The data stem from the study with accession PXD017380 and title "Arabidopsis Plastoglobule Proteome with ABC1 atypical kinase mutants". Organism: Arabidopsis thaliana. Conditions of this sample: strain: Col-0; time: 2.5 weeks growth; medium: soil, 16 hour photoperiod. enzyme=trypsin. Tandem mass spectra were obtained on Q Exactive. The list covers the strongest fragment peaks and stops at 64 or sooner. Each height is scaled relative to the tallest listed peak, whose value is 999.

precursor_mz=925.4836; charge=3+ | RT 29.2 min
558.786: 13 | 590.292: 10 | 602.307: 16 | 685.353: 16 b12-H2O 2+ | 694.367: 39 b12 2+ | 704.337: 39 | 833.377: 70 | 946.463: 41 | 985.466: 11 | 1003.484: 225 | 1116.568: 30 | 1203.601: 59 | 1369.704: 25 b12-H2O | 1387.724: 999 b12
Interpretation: ALMHKTYAARLMGGEASAPATATSVIR
Confidence: 30%
Also possible: PRPAAFYTEINTISPIDNNQKEQK [25%]; none of these [45%]
Observed mass: 2773.429 Da